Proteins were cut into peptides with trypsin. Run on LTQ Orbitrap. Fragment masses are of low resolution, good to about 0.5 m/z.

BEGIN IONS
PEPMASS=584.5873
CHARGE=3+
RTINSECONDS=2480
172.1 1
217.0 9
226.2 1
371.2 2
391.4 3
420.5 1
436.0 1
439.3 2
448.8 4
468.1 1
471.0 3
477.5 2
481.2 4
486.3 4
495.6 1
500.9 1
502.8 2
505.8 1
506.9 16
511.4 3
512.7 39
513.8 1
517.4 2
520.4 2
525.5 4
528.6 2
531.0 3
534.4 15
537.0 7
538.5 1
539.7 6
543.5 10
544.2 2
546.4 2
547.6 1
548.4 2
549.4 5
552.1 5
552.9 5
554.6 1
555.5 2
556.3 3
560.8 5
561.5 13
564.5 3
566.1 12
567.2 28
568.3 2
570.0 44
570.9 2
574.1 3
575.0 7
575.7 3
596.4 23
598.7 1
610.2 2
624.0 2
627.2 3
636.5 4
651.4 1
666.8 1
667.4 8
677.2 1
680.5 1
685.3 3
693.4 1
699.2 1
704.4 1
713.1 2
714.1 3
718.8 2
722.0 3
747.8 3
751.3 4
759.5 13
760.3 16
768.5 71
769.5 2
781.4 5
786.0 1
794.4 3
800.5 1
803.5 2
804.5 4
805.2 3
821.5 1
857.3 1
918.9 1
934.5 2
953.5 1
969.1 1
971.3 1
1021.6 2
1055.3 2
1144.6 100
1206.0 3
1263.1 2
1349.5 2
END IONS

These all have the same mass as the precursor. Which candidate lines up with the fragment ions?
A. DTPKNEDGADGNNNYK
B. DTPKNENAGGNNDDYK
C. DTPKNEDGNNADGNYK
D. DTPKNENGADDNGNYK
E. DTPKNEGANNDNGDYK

C, which is DTPKNEDGNNADGNYK. Count the b and y ions that match: 11 for A, 12 for B, 19 for C, 13 for D and 10 for E.

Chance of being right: 99%
Peak identities: b2 (217.0); y7++ (391.4); y4 (481.2); b9++ (486.3); y14-H2O+++ (506.9); y14+++ (512.7); y10++ or b10-H2O++ (534.4); b10++ (543.5); b5 (556.3); b11-H2O++ (570.0); y5 (596.4); b12++ (636.5); y6 (667.4); b6 (685.3); b14++ (722.0); y14-H2O++ (759.5); y14-NH3++ (760.3); y14++ (768.5); y7 (781.4)